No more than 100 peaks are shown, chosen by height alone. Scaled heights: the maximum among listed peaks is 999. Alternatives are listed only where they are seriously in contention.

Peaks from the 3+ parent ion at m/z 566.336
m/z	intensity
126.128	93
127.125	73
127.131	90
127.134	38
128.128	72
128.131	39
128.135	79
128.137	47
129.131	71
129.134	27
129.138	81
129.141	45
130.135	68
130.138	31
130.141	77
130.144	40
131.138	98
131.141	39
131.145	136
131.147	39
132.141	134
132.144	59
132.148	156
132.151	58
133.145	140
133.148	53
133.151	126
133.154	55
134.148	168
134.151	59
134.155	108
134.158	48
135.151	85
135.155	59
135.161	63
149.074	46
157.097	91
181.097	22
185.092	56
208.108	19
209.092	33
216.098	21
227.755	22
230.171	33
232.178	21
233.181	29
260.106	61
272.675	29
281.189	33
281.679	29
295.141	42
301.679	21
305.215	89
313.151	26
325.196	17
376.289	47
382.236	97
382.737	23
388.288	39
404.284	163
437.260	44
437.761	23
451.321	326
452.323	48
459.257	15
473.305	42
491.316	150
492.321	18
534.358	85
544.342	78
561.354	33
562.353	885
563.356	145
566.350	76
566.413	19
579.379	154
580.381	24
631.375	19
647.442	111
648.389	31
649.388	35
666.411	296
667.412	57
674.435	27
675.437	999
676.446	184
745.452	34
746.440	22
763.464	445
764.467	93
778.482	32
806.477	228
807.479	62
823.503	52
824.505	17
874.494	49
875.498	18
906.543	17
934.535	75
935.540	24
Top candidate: [+304.2071]-VSALMQPSQK[+304.2071]
Est. probability: 99%
PTMs: a TMTpro tag on the N-terminus and a TMTpro tag on K10
Molecular formula: C62[13C]14H131N15[15N]4O21S
Calculated mass: 1695.9839 Da
Cleavages seen: 9 of 9
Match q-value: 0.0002
Source protein: Tensin-3 (TNS3, Q68CZ2)
Location: 148-157
Measured neutral mass: 1695.986 Da
Order not fixed by the main ion series: none
Matched peaks: 451.321 = y1 +K[+304.2071], 579.379 = y2 +Q, 666.411 = y3 +S, 763.464 = y4 +P, 382.236 = y4++, 404.284 = b1 +[+304.2071]-V, 491.316 = b2 +S, 562.353 = b3 +A, 675.437 = b4 +L, 806.477 = b5 +M, 934.535 = b6 +Q, 281.679 = y2-NH3++, 649.388 = y3-NH3, 325.196 = y3-NH3++, 745.452 = y4-H2O, 746.440 = y4-NH3, 874.494 = y5-NH3, 437.260 = y5-H2O++, 473.305 = b2-H2O, 544.342 = b3-H2O, 376.289 = a1, 534.358 = a3, 647.442 = a4, 778.482 = a5, 906.543 = a6, 157.097 = internal PS-CO, 185.092 = internal PS, 216.098 = internal SQ, 260.106 = internal MQ, 295.141 = internal QPS-H2O, 313.151 = internal QPS, 305.215 = intact tag, 126.128 = reporter ion, 127.125 = reporter ion, 127.131 = reporter ion, 127.134 = reporter ion, 128.128 = reporter ion, 128.131 = reporter ion, 128.135 = reporter ion, 128.137 = reporter ion, 129.131 = reporter ion, 129.134 = reporter ion, 129.138 = reporter ion, 129.141 = reporter ion, 130.135 = reporter ion, 130.138 = reporter ion, 130.141 = reporter ion, 130.144 = reporter ion, 131.138 = reporter ion, 131.141 = reporter ion, 131.145 = reporter ion, 131.147 = reporter ion, 132.141 = reporter ion, 132.144 = reporter ion, 132.148 = reporter ion, 132.151 = reporter ion, 133.145 = reporter ion, 133.148 = reporter ion, 133.151 = reporter ion, 133.154 = reporter ion, 134.148 = reporter ion, 134.151 = reporter ion, 134.155 = reporter ion, 134.158 = reporter ion, 135.151 = reporter ion, 135.155 = reporter ion, 135.161 = reporter ion, 382.737 = y4++ isotope, 437.761 = y5-H2O++ isotope, 452.323 = y1 isotope, 492.321 = b2 isotope, 563.356 = b3 isotope, 580.381 = y2 isotope, 667.412 = y3 isotope, 676.446 = b4 isotope, 764.467 = y4 isotope, 807.479 = b5 isotope, 875.498 = y5-NH3 isotope, 935.540 = b6 isotope

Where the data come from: This one is from Homo sapiens. The proteins had been digested by trypsin. Frag. method: HCD.